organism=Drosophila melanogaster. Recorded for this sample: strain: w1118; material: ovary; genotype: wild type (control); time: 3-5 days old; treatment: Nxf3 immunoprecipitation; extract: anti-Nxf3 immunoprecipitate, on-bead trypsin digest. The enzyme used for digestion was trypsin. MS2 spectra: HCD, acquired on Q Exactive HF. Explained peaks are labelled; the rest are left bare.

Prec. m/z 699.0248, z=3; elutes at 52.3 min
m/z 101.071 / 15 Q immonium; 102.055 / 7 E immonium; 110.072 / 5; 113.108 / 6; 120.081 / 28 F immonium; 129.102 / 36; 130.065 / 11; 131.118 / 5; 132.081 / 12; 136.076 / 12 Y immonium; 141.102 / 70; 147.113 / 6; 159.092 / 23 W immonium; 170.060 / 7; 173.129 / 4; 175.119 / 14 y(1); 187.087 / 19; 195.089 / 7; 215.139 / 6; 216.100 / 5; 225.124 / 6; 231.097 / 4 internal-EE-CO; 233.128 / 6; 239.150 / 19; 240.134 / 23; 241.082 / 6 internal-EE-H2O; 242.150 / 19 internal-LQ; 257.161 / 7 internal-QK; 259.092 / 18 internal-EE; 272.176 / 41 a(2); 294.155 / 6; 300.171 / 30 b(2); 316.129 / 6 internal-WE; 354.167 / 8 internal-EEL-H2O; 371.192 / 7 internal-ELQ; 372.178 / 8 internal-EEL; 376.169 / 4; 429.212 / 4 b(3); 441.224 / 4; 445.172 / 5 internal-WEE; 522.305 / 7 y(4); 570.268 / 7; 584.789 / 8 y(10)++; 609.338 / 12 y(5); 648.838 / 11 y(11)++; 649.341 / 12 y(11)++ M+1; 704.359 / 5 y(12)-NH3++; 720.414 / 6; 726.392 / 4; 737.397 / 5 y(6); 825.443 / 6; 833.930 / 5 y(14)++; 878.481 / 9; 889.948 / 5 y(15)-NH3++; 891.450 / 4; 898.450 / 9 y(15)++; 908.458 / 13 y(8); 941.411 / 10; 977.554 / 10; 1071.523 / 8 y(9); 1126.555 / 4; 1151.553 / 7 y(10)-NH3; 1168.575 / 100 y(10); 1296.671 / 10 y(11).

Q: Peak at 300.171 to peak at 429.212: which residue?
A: The residue mass of glutamate (E) is 129.043, which matches the gap of 129.041.

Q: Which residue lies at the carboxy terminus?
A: R (arginine).

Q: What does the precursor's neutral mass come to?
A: Computed: 2094.053 Da. Method: (m/z − 1.00728) × 3.

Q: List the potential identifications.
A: LWEELQKPYGNQSSFLR
Estimated confidence: 98%

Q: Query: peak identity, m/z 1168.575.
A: m/z 1168.575 is y(10): the last 10 residues (PYGNQSSFLR), charge 1+.

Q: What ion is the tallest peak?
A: Ion y(10) is the peak at m/z 1168.575: the last 10 residues (PYGNQSSFLR), charge 1+.

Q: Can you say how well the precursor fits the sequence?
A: A theoretical m/z of 699.0251 puts the error at -0.4 ppm.

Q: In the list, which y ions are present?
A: y1, y4, y5, y6, y8, y9, y10, y11, y14 and y15.